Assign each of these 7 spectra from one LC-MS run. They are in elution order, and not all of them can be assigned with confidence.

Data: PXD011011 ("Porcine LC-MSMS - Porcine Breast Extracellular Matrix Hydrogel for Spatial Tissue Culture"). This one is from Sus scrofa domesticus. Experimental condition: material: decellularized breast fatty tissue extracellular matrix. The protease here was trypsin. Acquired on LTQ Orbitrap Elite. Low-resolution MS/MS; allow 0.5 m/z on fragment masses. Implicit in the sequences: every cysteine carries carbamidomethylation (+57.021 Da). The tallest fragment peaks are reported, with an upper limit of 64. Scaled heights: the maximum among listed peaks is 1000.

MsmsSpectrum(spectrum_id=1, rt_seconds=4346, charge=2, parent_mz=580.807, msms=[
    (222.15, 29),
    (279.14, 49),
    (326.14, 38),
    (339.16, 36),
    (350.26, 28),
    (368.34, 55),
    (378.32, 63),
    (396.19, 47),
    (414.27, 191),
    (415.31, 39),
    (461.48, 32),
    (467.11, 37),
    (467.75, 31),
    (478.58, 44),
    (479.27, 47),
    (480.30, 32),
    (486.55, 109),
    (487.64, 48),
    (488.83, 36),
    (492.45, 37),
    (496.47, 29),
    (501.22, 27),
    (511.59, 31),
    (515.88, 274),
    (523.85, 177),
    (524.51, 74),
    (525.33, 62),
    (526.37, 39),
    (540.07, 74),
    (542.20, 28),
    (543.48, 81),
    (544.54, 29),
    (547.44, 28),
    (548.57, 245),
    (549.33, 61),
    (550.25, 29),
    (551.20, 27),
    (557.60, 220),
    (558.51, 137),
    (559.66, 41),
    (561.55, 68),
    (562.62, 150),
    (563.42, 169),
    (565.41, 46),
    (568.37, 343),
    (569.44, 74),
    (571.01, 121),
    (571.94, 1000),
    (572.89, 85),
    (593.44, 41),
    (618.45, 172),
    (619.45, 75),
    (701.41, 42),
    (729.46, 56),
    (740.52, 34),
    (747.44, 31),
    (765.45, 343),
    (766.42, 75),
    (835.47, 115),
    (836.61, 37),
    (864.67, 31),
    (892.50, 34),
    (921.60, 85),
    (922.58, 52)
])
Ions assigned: 326.14 [b5+], 414.27 [y4+], 415.31 [y4+ iso1], 523.85 [y12++], 568.37 [y6+], 569.44 [y6+ iso1], 571.94 [parent-H2O++], 593.44 [b8+], 729.46 [b10-H2O+], 747.44 [b10+], 835.47 [y9+], 836.61 [y9+ iso1], 892.50 [y10+]
Proposed peptide: GGPGGPGLPGPP(+15.99)GK - very low

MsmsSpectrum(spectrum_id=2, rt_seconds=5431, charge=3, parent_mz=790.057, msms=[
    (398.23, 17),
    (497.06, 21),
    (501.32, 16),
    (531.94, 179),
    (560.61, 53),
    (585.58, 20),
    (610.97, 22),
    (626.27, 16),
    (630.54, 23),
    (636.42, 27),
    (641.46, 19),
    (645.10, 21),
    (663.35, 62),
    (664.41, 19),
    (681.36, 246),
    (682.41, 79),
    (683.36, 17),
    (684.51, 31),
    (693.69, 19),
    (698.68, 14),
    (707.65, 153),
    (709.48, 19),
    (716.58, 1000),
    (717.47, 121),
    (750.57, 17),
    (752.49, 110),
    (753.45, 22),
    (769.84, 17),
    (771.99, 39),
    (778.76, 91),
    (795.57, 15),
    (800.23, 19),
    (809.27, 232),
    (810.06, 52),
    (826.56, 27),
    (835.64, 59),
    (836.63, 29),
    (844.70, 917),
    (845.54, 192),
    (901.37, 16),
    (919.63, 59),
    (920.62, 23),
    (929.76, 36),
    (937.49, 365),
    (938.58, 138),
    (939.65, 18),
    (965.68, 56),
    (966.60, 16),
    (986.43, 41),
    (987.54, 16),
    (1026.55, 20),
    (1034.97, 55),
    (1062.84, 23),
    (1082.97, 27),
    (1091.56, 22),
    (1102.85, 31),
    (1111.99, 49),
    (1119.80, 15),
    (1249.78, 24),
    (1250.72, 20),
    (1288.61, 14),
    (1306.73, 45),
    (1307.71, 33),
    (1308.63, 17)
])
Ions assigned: 531.94 [y11++], 560.61 [y12++], 585.58 [y6+], 610.97 [y13++], 645.10 [b16-H2O++], 663.35 [b8-H2O+], 664.41 [b8-H2O+ iso1], 681.36 [b8+], 682.41 [b8+ iso1], 707.65 [y16-H2O++], 716.58 [y16++], 752.49 [b9+], 753.45 [b9+ iso1], 778.76 [b19-H2O++], 809.27 [y18++], 844.70 [y19++], 919.63 [b11-H2O+], 920.62 [b11-H2O+ iso1], 929.76 [y21++], 937.49 [b11+], 938.58 [b11+ iso1], 965.68 [y10+], 966.60 [y10+ iso1], 986.43 [y22++], 1034.97 [y23++], 1249.78 [b15+], 1250.72 [b15+ iso1], 1306.73 [b16+], 1307.71 [b16+ iso1]
Proposed peptide: GEGGPP(+15.99)GIAGQPGGTGPP(+15.99)GPP(+15.99)GPQGVK - low / GEGGPP(+15.99)GIAGQPGGTGPP(+15.99)GP(+15.99)PGPQGVK - very low
Same sequence; the site is what is uncertain.

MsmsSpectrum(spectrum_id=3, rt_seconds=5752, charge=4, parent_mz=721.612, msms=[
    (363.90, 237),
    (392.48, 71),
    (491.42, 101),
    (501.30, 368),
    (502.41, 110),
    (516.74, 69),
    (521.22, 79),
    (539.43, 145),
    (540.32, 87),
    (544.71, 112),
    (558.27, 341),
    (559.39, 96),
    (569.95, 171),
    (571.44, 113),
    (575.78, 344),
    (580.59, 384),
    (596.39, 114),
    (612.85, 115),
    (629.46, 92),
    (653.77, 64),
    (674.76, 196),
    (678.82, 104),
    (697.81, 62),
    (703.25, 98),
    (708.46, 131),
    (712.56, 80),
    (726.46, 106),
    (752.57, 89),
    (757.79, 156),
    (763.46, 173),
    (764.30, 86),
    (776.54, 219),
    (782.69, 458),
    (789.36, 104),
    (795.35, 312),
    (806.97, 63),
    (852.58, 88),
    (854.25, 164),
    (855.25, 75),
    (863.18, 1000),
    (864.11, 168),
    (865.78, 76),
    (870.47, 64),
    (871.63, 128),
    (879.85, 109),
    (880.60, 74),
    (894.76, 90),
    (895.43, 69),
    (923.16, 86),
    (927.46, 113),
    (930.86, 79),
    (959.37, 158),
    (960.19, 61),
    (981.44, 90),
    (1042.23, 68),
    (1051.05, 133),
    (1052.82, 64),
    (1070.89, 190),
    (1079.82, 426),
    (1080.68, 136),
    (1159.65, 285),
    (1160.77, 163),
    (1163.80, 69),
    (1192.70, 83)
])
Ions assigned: no assignments
Proposed peptide: no confident match

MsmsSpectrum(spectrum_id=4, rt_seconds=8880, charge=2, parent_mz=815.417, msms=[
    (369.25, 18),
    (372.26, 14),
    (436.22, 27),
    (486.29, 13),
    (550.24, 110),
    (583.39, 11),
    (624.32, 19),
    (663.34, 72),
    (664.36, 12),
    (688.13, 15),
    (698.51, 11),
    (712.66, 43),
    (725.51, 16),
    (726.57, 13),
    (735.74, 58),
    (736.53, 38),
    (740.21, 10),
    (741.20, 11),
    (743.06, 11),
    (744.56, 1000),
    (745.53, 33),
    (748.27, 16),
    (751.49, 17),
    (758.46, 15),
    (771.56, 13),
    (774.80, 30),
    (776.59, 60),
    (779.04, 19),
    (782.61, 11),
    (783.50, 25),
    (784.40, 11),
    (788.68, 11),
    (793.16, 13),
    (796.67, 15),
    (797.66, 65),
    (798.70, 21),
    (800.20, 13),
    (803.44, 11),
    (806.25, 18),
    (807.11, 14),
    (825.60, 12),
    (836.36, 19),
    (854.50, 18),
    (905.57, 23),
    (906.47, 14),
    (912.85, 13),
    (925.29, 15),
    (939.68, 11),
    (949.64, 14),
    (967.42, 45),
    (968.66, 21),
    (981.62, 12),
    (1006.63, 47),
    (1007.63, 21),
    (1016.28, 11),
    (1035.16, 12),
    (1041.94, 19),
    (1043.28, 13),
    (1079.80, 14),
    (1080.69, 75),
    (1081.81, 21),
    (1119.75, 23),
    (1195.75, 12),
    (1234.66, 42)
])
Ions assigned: 436.22 [y3+], 550.24 [y4+], 663.34 [y5+], 664.36 [y5+ iso1], 744.56 [y13++], 776.59 [y6+], 905.57 [y7+], 906.47 [y7+ iso1], 967.42 [b10+], 1006.63 [y8+], 1007.63 [y8+ iso1], 1080.69 [b11+], 1081.81 [b11+ iso1], 1119.75 [y9+], 1234.66 [y10+]
Proposed peptide: AAPGVDLTELLNNM(+15.99)R - high

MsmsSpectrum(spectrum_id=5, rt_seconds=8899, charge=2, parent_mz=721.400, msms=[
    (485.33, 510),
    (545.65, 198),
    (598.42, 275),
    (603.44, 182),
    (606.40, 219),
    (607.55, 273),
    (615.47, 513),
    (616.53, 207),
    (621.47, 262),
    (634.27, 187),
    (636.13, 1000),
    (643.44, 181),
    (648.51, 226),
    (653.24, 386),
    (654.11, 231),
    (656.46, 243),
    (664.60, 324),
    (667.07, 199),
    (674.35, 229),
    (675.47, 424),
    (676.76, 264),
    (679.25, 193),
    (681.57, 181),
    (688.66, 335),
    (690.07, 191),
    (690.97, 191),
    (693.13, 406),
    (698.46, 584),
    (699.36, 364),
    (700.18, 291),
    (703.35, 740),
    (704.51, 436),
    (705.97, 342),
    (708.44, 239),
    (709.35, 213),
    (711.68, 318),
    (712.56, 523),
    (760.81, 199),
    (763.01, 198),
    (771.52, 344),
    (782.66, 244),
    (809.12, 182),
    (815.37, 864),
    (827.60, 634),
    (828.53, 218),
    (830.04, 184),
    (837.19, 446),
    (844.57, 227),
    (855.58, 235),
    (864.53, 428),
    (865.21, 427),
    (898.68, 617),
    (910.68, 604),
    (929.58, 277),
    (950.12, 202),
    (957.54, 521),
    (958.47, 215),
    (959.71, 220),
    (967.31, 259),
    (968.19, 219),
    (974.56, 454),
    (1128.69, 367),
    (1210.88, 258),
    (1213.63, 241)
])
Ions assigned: 485.33 [y6+], 598.42 [y7+], 615.47 [b6+], 616.53 [b6+ iso1], 698.46 [b7-H2O+], 712.56 [parent-H2O++], 827.60 [y9+], 828.53 [y9+ iso1], 844.57 [b8+], 898.68 [y10+], 957.54 [b9+], 958.47 [b9+ iso1], 1128.69 [y12+], 1210.88 [b12+]
Proposed peptide: SLITEATQLGPVGGV - low

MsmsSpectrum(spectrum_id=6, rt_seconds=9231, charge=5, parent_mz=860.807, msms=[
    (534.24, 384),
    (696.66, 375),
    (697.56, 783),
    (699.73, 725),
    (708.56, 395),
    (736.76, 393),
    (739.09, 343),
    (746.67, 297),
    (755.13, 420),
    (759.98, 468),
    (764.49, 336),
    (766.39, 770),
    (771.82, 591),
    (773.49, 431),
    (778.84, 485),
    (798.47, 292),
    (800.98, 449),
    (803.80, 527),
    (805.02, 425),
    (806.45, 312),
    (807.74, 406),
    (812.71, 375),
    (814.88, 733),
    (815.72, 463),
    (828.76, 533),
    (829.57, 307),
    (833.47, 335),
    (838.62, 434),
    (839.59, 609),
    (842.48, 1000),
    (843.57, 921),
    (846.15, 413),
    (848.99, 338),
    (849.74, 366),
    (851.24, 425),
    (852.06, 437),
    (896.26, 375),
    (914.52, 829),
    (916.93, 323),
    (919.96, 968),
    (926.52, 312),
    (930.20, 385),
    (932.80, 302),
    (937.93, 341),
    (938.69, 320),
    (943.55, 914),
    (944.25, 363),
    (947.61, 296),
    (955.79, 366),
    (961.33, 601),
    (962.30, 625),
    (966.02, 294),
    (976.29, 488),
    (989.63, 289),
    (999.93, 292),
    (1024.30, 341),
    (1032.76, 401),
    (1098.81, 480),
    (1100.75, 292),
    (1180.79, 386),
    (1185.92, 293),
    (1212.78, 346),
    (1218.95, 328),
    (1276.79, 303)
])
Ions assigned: 534.24 [y4+]
Proposed peptide: KNHEEEMRDLQNVSTGDVNVEMNAAP(+15.99)GVDLTELLNNMR isolated at M+1 - very low / KNHEEEMRDLQNVSTGDVNVEM(+15.99)NAAPGVDLTELLNNMR isolated at M+1 - very low
Same sequence; the site is what is uncertain.

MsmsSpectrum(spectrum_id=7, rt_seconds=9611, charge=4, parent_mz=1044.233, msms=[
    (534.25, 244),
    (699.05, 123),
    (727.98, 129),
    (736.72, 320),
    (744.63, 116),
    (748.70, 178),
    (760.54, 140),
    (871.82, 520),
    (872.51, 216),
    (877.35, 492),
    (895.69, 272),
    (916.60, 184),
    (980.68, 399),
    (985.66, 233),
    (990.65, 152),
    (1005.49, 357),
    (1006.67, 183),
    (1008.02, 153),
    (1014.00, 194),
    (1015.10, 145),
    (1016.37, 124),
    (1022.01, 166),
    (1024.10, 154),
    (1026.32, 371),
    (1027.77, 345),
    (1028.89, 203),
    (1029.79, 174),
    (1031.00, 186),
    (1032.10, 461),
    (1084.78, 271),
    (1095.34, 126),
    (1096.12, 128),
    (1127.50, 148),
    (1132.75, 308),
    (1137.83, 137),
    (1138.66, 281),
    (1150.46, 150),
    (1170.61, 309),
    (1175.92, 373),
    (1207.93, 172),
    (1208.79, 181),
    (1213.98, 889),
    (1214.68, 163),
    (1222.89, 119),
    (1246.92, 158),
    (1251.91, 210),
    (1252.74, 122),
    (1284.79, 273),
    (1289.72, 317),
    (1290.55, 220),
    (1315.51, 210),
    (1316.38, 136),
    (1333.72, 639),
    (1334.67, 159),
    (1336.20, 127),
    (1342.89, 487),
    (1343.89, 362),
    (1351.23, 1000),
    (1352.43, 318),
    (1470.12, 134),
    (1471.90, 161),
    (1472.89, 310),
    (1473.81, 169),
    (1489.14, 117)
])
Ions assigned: no assignments
Proposed peptide: unknown